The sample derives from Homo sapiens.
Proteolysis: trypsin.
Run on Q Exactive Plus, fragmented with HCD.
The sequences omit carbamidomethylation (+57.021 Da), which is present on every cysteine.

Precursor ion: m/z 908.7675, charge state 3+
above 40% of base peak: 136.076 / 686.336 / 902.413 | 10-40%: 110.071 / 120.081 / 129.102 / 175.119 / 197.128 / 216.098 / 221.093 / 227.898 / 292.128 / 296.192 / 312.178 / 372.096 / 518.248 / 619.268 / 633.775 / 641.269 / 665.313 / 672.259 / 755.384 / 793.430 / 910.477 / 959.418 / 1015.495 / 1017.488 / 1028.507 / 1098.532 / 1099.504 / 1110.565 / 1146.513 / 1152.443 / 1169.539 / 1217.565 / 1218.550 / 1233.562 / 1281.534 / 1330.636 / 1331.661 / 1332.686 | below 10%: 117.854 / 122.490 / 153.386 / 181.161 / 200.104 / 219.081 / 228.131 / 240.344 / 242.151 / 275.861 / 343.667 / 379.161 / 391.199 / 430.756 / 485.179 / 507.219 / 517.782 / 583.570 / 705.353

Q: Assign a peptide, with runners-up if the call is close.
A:
* YGASQVEDM(ox)GNIILAMISEPYNHR (high)

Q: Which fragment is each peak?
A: [(110.071, "imm. H"), (136.076, "imm. Y"), (175.119, "y1"), (216.098, "internal SQ"), (221.093, "b2"), (292.128, "b3"), (312.178, "y2"), (343.667, "y5^2"), (379.161, "b4"), (507.219, "b5"), (686.336, "y5"), (902.413, "y7"), (1015.495, "y8"), (1217.565, "y10"), (1281.534, "b12"), (1330.636, "y11")]

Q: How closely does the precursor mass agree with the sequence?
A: The calculated value is m/z 908.7634, and the resulting error is +4.5 ppm.